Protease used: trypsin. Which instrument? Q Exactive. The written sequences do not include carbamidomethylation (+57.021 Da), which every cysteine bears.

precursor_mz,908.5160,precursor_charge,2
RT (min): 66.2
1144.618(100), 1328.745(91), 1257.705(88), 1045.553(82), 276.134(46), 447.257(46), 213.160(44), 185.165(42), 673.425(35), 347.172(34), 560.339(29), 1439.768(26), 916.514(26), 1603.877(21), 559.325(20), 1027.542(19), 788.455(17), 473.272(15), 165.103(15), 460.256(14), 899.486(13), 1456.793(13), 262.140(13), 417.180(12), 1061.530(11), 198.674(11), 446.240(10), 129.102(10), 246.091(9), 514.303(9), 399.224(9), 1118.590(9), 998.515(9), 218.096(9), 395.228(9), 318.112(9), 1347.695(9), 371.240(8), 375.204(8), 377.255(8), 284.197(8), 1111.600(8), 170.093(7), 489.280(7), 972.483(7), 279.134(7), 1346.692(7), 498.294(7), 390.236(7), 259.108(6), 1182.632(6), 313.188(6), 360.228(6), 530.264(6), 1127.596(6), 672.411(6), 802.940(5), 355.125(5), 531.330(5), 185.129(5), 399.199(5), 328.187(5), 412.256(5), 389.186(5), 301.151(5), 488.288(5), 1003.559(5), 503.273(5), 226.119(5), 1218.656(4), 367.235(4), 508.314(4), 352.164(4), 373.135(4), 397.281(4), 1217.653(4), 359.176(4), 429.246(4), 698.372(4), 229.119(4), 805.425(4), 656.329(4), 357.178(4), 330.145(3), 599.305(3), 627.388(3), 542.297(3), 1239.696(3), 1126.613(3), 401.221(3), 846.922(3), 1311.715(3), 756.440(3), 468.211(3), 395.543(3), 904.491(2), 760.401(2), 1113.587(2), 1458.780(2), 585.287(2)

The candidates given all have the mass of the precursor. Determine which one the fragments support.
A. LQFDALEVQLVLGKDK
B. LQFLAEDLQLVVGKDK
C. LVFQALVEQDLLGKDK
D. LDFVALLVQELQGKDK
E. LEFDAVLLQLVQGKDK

Candidate C. The b and y ions that match come to 4 for A, 3 for B, 18 for C, 4 for D and 3 for E.

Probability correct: 99%
Fragment annotation: 129.102 is y1-H2O+, 185.129 is int AL, 185.165 is a2+, 213.160 is b2+, 229.119 is int VE, 262.140 is y2+, 276.134 is int FQ, 284.197 is int ALV, 301.151 is int GKD, 313.188 is int QAL, 347.172 is int FQA, 355.125 is int EQD-H2O, 357.178 is int VEQ, 360.228 is b3+, 373.135 is int EQD, 375.204 is int VFQ, 390.236 is y3+, 399.224 is int DLLG, 412.256 is int QALV, 429.246 is y4-H2O+, 446.240 is int VFQA, 447.257 is y4+, 460.256 is int FQAL, 488.288 is b4+, 531.330 is a5+, 542.297 is b5-NH3+, 559.325 is b5+, 560.339 is y5+, 672.411 is b6+, 673.425 is y6+, 788.455 is y7+, 899.486 is y8-NH3+, 916.514 is y8+, 1027.542 is y9-H2O+, 1045.553 is y9+, 1126.613 is y10-H2O+, 1127.596 is y10-NH3+, 1144.618 is y10+, 1239.696 is y11-H2O+, 1257.705 is y11+, 1311.715 is y12-NH3+, 1328.745 is y12+, 1439.768 is y13-NH3+, 1456.793 is y13+, 1603.877 is y14+